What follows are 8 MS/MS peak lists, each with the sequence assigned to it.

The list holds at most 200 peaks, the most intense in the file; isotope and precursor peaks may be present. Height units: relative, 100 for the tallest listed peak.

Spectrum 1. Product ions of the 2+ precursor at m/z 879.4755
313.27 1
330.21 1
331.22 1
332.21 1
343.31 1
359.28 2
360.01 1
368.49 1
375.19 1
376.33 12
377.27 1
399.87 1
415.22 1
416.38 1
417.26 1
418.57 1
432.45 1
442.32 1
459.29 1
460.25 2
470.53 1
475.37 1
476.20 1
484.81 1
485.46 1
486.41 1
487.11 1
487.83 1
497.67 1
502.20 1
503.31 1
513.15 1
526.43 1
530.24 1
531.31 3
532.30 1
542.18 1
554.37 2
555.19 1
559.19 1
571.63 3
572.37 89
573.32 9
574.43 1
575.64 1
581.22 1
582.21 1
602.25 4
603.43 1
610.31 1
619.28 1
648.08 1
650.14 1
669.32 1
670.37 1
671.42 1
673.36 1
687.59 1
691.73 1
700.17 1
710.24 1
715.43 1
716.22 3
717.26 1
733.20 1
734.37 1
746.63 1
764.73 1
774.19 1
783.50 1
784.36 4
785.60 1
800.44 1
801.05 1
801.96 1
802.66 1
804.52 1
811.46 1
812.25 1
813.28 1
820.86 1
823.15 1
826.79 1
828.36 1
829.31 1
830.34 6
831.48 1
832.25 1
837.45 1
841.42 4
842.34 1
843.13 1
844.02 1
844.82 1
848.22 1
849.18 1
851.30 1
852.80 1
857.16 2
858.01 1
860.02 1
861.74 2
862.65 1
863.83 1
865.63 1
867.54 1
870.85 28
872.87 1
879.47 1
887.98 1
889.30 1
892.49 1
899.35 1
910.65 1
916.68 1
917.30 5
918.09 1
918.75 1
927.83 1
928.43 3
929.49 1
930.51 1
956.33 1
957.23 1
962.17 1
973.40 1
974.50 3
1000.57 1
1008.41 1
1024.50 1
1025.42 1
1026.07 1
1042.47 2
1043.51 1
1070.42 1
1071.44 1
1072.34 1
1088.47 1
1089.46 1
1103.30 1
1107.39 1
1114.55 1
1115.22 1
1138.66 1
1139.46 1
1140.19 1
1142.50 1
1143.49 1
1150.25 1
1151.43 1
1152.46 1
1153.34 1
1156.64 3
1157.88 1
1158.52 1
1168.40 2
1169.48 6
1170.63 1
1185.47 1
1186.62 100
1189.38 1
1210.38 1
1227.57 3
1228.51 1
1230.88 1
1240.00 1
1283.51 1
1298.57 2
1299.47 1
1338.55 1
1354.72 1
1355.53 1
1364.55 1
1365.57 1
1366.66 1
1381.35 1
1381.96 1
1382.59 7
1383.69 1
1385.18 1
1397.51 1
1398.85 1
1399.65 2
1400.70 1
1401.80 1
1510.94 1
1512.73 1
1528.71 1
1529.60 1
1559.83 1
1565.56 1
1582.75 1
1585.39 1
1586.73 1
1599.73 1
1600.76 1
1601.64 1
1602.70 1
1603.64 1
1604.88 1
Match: [+229.1629]-ETAANNSGPDPVK[+229.1629], 0.99
Cleavages seen: 10 of 12
Neutral mass: 1756.936 Da
Order not shown by the fragments: P9-D10, P11-V12
Assignments: 1186.62 = b10 | 572.37 = y3 | 376.33 = y1 | 573.32 = y3 isotope | 1169.48 = b10-NH3 | 830.34 = b6 | 917.30 = b7 | 841.42 = y6 | 602.25 = b4 | 784.36 = y5 | 974.50 = b8 | 531.31 = b3 | 716.22 = b5 | 1227.57 = y10 | 1156.64 = y9 | 928.43 = y7 | 1042.47 = y8 | 1399.65 = y12 | 554.37 = y3-H2O | 1298.57 = y11 | 1170.63 = b10-NH3 isotope | 717.26 = b5 isotope | 377.27 = y1 isotope | 929.49 = y7 isotope | 1400.70 = y12 isotope | 1043.51 = y8 isotope | 831.48 = b6 isotope | 1228.51 = y10 isotope | 842.34 = y6 isotope | 1299.47 = y11 isotope | 603.43 = b4 isotope | 555.19 = y3-H2O isotope | 532.30 = b3 isotope

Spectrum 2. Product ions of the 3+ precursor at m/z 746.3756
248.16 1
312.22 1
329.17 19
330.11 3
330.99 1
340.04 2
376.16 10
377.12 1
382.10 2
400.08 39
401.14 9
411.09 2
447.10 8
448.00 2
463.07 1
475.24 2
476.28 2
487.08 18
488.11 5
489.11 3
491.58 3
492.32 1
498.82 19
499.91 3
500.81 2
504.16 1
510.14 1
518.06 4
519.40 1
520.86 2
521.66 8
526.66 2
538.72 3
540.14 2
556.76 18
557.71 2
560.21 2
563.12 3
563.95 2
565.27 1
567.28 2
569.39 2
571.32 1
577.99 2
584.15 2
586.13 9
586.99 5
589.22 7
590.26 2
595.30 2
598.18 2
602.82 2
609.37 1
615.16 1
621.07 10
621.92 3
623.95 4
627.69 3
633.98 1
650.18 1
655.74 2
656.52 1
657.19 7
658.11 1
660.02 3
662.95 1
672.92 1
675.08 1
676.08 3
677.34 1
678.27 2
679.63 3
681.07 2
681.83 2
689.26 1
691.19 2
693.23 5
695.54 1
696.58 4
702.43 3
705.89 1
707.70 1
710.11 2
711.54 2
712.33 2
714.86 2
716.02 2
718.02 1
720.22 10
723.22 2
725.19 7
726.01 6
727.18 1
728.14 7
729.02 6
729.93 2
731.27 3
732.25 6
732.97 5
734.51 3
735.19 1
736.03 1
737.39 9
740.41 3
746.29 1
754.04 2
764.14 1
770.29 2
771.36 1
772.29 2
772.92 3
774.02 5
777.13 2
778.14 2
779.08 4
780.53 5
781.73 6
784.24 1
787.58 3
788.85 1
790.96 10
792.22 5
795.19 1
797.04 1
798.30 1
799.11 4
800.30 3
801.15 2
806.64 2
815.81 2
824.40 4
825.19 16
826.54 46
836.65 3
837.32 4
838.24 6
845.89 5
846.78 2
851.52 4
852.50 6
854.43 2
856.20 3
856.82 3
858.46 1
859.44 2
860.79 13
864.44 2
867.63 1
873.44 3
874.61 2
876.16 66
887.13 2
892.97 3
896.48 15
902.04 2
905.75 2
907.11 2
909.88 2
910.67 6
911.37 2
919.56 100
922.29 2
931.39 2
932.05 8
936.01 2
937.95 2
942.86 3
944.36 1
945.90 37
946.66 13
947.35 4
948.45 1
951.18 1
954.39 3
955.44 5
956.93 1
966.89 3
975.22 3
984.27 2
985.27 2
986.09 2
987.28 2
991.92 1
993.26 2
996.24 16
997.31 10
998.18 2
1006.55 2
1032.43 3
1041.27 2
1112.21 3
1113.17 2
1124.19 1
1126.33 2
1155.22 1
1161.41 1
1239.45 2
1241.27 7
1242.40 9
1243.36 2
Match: [+229.1629]-AFMEEFGAEPELAVSAPGR, 0.90
Cleavages seen: 8 of 18
Neutral mass: 2236.105 Da
Order not shown by the fragments: A1-E5, G7-A8, P10-L12, A16-R19
Assignments: 919.56 = b15++ | 876.16 = b14++ | 826.54 = b13++ | 400.08 = y4 | 945.90 = b16-H2O++ | 498.82 = y10++ | 329.17 = y3 or y7++ | 556.76 = b8++ | 487.08 = y5 | 996.24 = y10 | 997.31 = y10 isotope | 790.96 = b12++ | 621.07 = b9++ | 586.13 = y6 | 401.14 = y4 isotope | 657.19 = y7 | 488.11 = y5 isotope | 586.99 = y6 isotope | 837.32 = b5 | 563.12 = y11++ | 984.27 = b6 | 658.11 = y7 isotope

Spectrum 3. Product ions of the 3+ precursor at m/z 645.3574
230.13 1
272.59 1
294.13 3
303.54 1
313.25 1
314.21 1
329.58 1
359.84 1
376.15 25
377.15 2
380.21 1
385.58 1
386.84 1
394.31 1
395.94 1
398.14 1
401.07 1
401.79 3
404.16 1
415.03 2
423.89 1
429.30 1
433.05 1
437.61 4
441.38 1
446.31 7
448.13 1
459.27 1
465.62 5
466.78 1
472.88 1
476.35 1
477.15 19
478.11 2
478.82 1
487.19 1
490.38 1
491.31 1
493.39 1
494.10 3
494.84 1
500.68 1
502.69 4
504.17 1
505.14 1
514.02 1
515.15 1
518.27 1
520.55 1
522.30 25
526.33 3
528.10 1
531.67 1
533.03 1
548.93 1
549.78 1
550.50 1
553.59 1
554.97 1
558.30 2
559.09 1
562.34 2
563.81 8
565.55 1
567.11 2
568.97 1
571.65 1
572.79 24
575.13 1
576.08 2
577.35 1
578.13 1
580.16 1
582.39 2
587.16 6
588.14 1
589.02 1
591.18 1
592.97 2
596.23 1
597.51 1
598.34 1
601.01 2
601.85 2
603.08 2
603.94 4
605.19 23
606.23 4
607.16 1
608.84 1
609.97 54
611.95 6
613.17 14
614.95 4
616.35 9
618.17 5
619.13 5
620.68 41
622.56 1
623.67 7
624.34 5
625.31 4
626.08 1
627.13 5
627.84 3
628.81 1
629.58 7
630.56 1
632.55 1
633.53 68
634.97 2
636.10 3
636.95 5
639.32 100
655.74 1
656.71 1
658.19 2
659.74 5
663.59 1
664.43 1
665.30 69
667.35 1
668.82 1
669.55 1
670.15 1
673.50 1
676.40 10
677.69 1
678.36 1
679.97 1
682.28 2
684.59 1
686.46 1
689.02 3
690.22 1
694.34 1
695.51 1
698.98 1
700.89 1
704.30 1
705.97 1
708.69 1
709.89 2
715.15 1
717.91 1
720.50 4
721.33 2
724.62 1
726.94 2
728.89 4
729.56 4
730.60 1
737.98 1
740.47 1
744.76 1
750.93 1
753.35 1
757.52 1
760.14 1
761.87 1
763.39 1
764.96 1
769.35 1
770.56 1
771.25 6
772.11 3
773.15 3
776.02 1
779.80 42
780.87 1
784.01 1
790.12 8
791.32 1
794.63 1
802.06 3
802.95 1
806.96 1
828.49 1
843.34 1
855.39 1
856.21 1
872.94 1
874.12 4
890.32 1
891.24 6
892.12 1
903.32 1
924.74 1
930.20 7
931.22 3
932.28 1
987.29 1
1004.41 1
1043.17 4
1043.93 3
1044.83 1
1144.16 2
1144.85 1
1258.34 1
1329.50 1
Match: [+229.1629]-AADSDLQITNAQTK[+229.1629], 0.99
Cleavages seen: 8 of 13
Neutral mass: 1933.050 Da
Order not shown by the fragments: A1-D5, L6-Q7
Assignments: 639.32 = precursor-H2O+++ | 665.30 = b11++ | 779.80 = b13++ | 620.68 = b10-H2O++ | 376.15 = y1 | 522.30 = b8++ | 572.79 = b9++ | 605.19 = y3 | 477.15 = y2 | 676.40 = y4 | 563.81 = b9-H2O++ | 930.20 = b7 | 891.24 = y6 | 587.16 = y3-H2O | 465.62 = b7++ | 606.23 = y3 isotope | 502.69 = y7++ | 689.02 = b5 | 931.22 = b7 isotope | 377.15 = y1 isotope | 478.11 = y2 isotope | 588.14 = y3-H2O isotope | 892.12 = y6 isotope

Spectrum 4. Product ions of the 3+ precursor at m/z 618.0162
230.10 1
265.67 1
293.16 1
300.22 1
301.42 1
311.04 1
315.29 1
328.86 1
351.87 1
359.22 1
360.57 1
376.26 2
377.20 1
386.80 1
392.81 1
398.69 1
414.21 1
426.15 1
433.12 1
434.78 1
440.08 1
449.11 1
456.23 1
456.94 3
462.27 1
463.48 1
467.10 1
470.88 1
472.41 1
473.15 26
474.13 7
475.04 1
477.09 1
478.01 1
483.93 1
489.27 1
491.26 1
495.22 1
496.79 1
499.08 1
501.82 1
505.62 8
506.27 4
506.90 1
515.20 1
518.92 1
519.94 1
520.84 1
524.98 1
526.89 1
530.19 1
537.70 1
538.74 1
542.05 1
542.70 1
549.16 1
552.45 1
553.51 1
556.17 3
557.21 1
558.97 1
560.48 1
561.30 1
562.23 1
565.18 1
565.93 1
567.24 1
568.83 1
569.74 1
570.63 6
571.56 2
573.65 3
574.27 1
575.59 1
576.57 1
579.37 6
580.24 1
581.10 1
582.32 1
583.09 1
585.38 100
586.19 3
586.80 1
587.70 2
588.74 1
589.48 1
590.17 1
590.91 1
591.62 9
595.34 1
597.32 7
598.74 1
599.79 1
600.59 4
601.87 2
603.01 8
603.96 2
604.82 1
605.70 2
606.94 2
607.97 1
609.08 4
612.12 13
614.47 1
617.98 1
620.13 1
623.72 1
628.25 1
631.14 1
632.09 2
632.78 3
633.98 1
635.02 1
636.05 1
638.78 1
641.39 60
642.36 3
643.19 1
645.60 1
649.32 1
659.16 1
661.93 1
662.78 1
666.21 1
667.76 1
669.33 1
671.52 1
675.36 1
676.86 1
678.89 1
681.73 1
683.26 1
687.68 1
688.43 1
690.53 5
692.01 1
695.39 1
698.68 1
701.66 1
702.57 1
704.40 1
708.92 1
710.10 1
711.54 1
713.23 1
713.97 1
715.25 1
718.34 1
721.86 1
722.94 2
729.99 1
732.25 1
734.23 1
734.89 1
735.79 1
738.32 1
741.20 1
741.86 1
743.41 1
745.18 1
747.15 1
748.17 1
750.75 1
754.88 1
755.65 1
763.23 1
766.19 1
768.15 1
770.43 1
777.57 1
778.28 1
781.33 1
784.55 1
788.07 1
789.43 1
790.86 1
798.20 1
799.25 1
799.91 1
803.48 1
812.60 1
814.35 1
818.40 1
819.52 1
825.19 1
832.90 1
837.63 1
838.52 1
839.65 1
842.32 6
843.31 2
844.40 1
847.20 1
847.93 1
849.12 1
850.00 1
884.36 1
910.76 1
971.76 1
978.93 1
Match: [+229.1629]-ELLGAELRTS[+79.9663]PK[+229.1629], 0.95
Cleavages seen: 5 of 11
Neutral mass: 1851.027 Da
Order not shown by the fragments: E1-G4, A5-E6, L7-R8, T9-S10
Assignments: 641.39 = b10-H3PO4++ | 473.15 = y2 | 612.12 = precursor-H2O+++ | 505.62 = y6++ | 474.13 = y2 isotope | 842.32 = b6 | 556.17 = b8++ | 456.94 = y6-H3PO4++ | 605.70 = y8++ | 843.31 = b6 isotope | 376.26 = y1 | 377.20 = y1 isotope

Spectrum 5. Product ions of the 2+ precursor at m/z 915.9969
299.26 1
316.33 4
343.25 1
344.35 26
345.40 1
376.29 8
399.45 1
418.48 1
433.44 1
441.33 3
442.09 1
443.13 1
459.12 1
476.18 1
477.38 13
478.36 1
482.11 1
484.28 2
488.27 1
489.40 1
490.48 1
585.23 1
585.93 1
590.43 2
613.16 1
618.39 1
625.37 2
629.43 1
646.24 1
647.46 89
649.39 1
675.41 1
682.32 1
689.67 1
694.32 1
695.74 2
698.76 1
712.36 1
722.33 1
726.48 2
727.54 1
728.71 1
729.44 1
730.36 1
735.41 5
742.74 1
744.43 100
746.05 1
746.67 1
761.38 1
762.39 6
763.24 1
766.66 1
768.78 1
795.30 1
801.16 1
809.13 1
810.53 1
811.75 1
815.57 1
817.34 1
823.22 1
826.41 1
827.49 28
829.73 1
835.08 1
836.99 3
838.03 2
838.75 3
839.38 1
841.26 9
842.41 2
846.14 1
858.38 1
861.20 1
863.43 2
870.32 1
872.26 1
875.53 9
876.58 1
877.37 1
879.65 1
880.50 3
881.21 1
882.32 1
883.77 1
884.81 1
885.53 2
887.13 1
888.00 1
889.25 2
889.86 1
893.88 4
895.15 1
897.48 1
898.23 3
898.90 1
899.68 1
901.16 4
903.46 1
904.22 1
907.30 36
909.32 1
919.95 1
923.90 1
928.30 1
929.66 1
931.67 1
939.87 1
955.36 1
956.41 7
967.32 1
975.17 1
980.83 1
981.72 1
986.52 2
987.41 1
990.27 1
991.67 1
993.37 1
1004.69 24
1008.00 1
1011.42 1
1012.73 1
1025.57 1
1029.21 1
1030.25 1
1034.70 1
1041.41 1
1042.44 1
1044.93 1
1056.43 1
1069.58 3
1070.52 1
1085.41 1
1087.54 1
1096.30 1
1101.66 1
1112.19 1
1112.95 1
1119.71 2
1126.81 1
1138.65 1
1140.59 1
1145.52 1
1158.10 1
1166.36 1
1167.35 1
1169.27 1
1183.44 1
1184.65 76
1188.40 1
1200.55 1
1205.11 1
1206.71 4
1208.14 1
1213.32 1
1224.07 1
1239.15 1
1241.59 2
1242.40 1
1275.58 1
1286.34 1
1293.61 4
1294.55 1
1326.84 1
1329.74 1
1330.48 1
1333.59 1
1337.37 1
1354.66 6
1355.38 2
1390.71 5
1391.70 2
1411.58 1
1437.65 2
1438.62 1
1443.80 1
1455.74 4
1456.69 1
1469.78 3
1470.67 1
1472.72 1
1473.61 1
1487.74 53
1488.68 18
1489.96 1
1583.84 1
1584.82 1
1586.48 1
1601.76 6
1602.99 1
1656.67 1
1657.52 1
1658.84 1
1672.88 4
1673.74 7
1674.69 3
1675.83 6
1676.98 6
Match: [+229.1629]-NPPSSDELDGITK[+229.1629], 0.99
Cleavages seen: 11 of 12
Neutral mass: 1829.979 Da
Order not shown by the fragments: G10-I11
Assignments: 744.43 = y12++ | 647.46 = y4 | 1184.65 = b9 | 1487.74 = y12 | 907.30 = precursor-H2O++ | 827.49 = b6 | 344.35 = b1 | 1004.69 = y7 | 1488.68 = y12 isotope | 477.38 = y2 | 875.53 = y6 | 376.29 = y1 | 956.41 = b7 | 1354.66 = b11 | 762.39 = y5 | 1390.71 = y11 | 735.41 = y12-H2O++ | 1455.74 = b12 | 316.33 = a1 | 1206.71 = y9 | 1293.61 = y10 | 441.33 = b2 | 1469.78 = y12-H2O | 1069.58 = b8 | 1119.71 = y8 | 986.52 = y7-H2O | 625.37 = b4 | 1437.65 = b12-H2O | 1391.70 = y11 isotope | 876.58 = y6 isotope | 1456.69 = b12 isotope | 1294.55 = y10 isotope | 1470.67 = y12-H2O isotope | 478.36 = y2 isotope | 763.24 = y5 isotope | 987.41 = y7-H2O isotope | 1438.62 = b12-H2O isotope | 1070.52 = b8 isotope

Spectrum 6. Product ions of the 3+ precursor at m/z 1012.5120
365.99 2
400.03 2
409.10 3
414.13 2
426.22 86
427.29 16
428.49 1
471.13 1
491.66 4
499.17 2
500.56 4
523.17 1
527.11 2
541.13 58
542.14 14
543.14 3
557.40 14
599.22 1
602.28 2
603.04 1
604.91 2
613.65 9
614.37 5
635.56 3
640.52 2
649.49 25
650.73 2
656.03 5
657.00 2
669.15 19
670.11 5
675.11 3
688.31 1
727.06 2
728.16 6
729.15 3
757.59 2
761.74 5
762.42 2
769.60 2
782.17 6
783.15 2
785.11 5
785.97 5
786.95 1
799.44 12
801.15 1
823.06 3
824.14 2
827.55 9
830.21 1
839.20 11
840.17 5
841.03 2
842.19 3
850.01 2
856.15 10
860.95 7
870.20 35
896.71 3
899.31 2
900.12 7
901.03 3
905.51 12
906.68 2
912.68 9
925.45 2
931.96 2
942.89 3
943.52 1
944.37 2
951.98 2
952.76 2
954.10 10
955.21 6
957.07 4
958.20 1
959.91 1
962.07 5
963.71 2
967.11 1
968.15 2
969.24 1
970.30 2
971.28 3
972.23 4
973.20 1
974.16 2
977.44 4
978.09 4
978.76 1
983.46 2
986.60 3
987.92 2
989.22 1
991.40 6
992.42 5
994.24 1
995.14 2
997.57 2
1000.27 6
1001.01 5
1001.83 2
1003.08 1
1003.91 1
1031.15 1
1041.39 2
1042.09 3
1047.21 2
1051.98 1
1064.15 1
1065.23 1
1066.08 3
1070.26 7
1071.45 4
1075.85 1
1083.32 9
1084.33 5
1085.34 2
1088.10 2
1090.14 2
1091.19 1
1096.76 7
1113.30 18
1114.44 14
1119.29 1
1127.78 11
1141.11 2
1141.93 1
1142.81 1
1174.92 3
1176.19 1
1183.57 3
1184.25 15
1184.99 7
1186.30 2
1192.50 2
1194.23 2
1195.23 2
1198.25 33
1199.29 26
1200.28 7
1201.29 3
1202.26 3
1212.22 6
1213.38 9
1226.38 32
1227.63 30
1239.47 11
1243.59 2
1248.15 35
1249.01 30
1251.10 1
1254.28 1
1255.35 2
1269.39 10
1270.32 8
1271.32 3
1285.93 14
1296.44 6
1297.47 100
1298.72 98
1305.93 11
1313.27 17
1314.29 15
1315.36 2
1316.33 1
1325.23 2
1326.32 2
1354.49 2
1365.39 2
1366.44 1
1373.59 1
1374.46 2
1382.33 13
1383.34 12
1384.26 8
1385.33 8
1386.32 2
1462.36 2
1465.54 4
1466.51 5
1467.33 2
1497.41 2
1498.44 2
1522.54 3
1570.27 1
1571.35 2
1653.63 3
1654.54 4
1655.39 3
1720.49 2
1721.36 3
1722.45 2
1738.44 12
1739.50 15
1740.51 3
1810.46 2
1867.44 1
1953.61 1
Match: [+229.1629]-LQQEAGSGILAPAGMGLEEDGLQDPGPR, 0.99
Cleavages seen: 18 of 27
Neutral mass: 3034.514 Da
Order not shown by the fragments: L1-E4, S7-G8, P12-A13, G16-L17, P25-R28
Assignments: 1297.47 = b11 | 426.22 = y4 | 541.13 = y5 | 1248.15 = b23++ | 870.20 = y17++ | 1226.38 = b10 | 669.15 = y6 | 1113.30 = b9 | 427.29 = y4 isotope | 1184.25 = b22++ | 1739.50 = y17 isotope | 1114.44 = b9 isotope | 542.14 = y5 isotope | 1382.33 = y13 | 1383.34 = y13 isotope | 905.51 = y18++ | 1738.44 = y17 | 799.44 = b5 | 1127.78 = b21++ | 1305.93 = b24++ | 839.20 = y8 | 856.15 = b6 | 954.10 = y9 | 827.55 = b15++ | 613.65 = b10++ | 912.68 = b17++ | 1083.32 = y10 | 728.16 = b4 | 1212.22 = y11 | 955.21 = y9 isotope | 1000.27 = b8 | 670.11 = y6 isotope | 840.17 = y8 isotope | 1466.51 = b13 isotope | 1084.33 = y10 isotope | 761.74 = b14++ | 1465.54 = b13 | 1654.54 = b15 isotope | 1653.63 = b15 | 729.15 = b4 isotope | 1522.54 = b14

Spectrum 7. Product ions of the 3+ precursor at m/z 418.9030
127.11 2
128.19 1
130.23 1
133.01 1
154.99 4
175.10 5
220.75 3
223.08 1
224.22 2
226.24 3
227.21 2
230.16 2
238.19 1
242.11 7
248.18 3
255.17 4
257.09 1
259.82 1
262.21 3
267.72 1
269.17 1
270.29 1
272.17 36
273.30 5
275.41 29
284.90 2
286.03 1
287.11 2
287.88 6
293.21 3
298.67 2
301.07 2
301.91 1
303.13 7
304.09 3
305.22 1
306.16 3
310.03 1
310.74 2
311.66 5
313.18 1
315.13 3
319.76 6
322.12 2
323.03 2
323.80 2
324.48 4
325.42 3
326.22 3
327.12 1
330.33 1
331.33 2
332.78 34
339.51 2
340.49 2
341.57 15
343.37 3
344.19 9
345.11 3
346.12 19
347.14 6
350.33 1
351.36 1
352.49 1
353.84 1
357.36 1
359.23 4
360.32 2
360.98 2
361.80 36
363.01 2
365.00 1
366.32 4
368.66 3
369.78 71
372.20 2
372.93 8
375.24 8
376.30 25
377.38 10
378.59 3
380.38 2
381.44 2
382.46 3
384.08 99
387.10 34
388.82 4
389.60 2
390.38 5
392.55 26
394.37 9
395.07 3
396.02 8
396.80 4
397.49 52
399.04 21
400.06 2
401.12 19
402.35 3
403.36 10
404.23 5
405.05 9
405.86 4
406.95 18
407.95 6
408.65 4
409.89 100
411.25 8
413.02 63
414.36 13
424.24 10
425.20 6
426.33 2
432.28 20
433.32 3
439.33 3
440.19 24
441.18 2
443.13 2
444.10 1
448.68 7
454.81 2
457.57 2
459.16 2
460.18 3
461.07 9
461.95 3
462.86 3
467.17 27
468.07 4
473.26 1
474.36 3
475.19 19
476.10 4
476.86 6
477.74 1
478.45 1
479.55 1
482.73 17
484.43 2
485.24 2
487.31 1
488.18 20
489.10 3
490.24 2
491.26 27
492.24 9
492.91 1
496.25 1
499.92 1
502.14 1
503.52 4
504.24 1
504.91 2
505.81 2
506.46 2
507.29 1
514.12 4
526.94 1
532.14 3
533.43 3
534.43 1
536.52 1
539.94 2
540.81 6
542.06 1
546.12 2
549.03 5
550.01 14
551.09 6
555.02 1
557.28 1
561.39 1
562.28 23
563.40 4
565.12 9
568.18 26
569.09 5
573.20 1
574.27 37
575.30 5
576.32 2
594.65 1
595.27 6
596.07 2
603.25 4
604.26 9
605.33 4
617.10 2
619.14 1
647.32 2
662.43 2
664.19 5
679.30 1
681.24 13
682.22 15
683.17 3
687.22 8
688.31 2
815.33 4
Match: [+229.1629]-NMVIQHQR, 0.99
Cleavages seen: 6 of 7
Neutral mass: 1253.687 Da
Order not shown by the fragments: N1-M2
Assignments: 413.02 = precursor-H2O+++ | 574.27 = b3 | 568.18 = y4 | 440.19 = y3 | 475.19 = b2 | 341.57 = y5++ | 681.24 = y5 | 344.19 = b1 or b4++ | 303.13 = y2 | 175.10 = y1 | 569.09 = y4 isotope | 575.30 = b3 isotope | 815.33 = b5 | 476.10 = b2 isotope | 441.18 = y3 isotope

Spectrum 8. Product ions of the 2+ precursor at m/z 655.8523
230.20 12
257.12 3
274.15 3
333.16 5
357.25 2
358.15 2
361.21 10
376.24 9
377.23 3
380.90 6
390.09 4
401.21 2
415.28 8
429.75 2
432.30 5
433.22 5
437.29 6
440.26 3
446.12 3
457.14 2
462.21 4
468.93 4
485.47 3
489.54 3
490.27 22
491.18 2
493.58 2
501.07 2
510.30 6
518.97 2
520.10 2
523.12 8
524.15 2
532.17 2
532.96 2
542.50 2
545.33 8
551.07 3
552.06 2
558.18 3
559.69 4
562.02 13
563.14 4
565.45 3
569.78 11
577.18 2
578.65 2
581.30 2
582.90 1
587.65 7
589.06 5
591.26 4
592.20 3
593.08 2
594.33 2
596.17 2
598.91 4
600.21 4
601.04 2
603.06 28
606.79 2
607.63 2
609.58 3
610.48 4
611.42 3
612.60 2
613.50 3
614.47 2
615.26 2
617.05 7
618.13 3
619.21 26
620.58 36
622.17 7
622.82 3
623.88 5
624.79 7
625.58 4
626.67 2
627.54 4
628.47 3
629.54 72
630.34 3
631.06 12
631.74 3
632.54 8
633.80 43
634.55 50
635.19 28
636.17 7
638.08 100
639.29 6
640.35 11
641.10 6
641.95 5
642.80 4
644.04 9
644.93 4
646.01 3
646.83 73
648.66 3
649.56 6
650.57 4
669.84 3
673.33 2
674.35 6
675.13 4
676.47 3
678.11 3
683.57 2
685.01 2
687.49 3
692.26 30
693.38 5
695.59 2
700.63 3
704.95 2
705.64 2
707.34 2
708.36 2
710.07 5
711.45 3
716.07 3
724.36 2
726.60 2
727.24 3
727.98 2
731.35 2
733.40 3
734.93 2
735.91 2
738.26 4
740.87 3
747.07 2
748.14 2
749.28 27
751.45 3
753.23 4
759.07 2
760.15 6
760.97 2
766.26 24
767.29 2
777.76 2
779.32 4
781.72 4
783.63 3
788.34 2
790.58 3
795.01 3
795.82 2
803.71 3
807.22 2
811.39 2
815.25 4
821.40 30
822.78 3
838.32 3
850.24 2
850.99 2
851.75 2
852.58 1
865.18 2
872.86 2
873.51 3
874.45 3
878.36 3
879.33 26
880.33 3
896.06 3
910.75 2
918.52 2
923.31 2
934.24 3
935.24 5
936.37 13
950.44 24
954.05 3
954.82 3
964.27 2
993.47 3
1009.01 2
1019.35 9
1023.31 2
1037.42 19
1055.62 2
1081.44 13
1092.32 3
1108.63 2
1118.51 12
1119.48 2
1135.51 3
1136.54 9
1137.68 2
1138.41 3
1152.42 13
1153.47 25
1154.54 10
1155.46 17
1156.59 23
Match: [+229.1629]-MEEFIGTVR, 0.99
Cleavages seen: 8 of 8
Neutral mass: 1309.690 Da
Order not shown by the fragments: none
Assignments: 646.83 = precursor-H2O++ | 821.40 = y7 | 692.26 = y6 | 879.33 = b5 | 619.21 = b3 | 950.44 = y8 | 766.26 = b4 | 490.27 = b2 | 1037.42 = b7 | 936.37 = b6 | 1118.51 = b8-H2O | 361.21 = b1 | 1019.35 = b7-H2O | 1136.54 = b8 | 545.33 = y5 | 674.35 = y6-H2O | 693.38 = y6 isotope | 333.16 = a1 | 462.21 = a2 | 591.26 = a3 | 257.12 = y2-NH3 | 880.33 = b5 isotope | 274.15 = y2 | 1119.48 = b8-H2O isotope | 491.18 = b2 isotope | 767.29 = b4 isotope | 1137.68 = b8 isotope

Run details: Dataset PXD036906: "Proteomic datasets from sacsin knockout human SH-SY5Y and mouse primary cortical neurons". Taxon: Mus musculus. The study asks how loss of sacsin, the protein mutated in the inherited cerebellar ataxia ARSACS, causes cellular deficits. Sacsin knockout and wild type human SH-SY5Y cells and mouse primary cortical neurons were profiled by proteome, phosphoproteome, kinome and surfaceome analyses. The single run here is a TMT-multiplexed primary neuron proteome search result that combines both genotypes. The digestion used trypsin. Ions fragmented via CID. The fragment scans are low resolution (about ±0.5 m/z).